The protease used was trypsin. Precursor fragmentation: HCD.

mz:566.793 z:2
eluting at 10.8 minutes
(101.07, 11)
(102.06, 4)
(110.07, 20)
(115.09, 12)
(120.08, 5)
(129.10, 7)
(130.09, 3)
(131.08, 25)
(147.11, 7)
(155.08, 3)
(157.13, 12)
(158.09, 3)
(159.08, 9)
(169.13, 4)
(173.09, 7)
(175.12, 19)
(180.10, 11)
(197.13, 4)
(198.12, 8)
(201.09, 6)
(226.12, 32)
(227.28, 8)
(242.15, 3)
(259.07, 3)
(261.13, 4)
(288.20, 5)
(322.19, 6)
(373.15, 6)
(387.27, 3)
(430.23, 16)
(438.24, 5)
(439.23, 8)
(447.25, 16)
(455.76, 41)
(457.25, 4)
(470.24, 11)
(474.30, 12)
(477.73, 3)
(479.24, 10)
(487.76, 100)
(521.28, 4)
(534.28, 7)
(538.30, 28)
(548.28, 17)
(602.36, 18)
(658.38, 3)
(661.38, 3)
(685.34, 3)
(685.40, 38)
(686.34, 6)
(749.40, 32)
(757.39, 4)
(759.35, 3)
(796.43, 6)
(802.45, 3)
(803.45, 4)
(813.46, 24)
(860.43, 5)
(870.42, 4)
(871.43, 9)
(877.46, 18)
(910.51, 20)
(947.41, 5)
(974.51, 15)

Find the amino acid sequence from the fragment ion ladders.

Taking the precursor at m/z 566.793 with its charge of 2+, we get a neutral mass of 1131.571 Da.

Reading the y ions from the C-terminus, with water plus a proton (19.018) as the start:
y1 175.12: +156.10 = R
y2 288.20: +113.08 = L/I
y3 387.27: +99.07 = V
y4 474.30: +87.03 = S
y5 602.36: +128.06 = Q
y6 749.40: +147.04 = M(+15.99)
y7 877.46: +128.06 = Q
y8 974.51: +97.05 = P
Beyond the last y ion, up to the whole peptide (MH+): 158.07 = a gap that fits A + S, or G + T (order open)

So far the sequence reads <gap 158.07>PQM(+15.99)QSVLR, with masses in place of the unread parts. Leu and Ile weigh the same, so both are written L.

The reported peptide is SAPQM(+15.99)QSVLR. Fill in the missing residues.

158.07: SA, 158.069 by calculation
Peptide mass: 1131.571 Da (calculated).

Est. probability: 99%
What each peak is: 175.12 -> y1; 288.20 -> y2; 387.27 -> y3; 474.30 -> y4; 602.36 -> y5; 749.40 -> y6; 877.46 -> y7; 439.23 -> y7++; 974.51 -> y8; 487.76 -> y8++; 159.08 -> b2; 158.09 -> y1-NH3; 685.40 -> y6-CH4SO; 813.46 -> y7-CH4SO; 860.43 -> y7-NH3; 430.23 -> y7-H2O++; 910.51 -> y8-CH4SO; 455.76 -> y8-CH4SO++; 479.24 -> y8-NH3++; 131.08 -> a2; 373.15 -> int. PQM(+15.99); 101.07 -> imm. Q